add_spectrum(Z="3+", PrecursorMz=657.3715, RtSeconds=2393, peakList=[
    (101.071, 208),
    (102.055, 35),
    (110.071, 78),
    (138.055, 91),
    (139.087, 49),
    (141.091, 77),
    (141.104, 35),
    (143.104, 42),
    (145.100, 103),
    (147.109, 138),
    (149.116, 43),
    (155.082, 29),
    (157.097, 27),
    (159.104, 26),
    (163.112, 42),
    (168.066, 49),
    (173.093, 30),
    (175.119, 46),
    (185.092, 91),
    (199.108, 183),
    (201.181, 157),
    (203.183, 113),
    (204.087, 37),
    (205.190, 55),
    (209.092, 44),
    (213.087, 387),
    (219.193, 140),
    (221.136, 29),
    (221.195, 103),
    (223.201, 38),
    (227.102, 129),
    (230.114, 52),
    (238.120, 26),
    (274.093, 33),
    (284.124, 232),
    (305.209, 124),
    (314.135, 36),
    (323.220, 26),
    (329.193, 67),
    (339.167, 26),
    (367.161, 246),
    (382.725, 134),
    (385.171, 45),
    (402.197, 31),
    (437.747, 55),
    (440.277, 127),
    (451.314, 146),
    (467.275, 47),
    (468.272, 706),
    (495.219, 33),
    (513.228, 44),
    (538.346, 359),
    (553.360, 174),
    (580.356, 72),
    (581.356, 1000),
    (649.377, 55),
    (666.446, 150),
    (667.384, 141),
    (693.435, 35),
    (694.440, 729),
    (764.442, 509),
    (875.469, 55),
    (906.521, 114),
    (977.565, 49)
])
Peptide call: [+304.2054]-YLIPN[+0.9840]ATQPESK[+304.2054], 0.98
PTMs: an iTRAQ 8-plex tag on the N-terminus, deamidation on N5 and an iTRAQ 8-plex tag on K12 | Chemical formula: C75[13C]14H144N20[15N]2O27 | Calculated monoisotopic mass: 1969.0982 Da | Mass error: -2.8 ppm | Explained intensity: 74% | Observed mass: 1969.093 Da | Order not shown by the fragments: P4-N5, T7-Q8
Ions assigned: Q immonium (101.071), E immonium (102.055), int(AT-H2O) (155.082), int(AT) (173.093), int(PN[+0.9840]-CO) (185.092), int(PE-CO) (199.108), int(PE-H2O) (209.092), int(PN[+0.9840]) (213.087), int(PE) (227.102), int(TQ) (230.114), int(PN[+0.9840]A) (284.124), intact tag (305.209), int(PES) (314.135), y4²⁺ (382.725), int(PN[+0.9840]AT) (385.171), y5-H2O²⁺ (437.747), a1 (440.277), y1 (451.314), b1 (468.272), int(PN[+0.9840]ATQ) (513.228), y2 (538.346), a2 (553.360), b2 (581.356), y3-H2O (649.377), a3 (666.446), y3 (667.384), b3 (694.440), y4 (764.442), y5-NH3 (875.469), b5 (906.521), b6 (977.565)

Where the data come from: organism=Capra hircus. Protease used: trypsin. What were the spectra measured on? Q Exactive HF.